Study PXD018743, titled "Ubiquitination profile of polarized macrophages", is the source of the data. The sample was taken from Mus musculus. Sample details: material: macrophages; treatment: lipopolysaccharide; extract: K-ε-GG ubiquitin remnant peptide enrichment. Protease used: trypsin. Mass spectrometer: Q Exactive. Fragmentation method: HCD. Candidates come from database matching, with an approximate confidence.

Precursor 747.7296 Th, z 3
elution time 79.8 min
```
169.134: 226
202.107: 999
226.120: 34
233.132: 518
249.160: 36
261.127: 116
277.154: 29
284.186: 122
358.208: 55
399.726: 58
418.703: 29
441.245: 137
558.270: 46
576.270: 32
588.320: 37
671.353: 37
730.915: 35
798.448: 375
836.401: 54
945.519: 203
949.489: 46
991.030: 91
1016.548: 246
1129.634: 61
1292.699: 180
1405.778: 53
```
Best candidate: M[+15.9949]IGSGGFGLIYLAFPTNKPNK (very likely)
Formula: C104H161N25O28S | Explained intensity: 59% | Bonds covered: 9 of 20 | Protein's organism: Mus musculus
Peak annotations:
m/z 233.13: a2
m/z 798.45: y7
m/z 1016.55: y9
m/z 945.52: y8
m/z 1292.70: y11
m/z 441.25: internal-PTNK
m/z 261.13: b2
m/z 991.03: b19++
m/z 1129.63: y10
m/z 399.73: y7++
m/z 358.21: y3
m/z 836.40: b9
m/z 1405.78: y12
m/z 949.49: b10
m/z 249.16: internal-IY-CO
m/z 277.15: internal-IY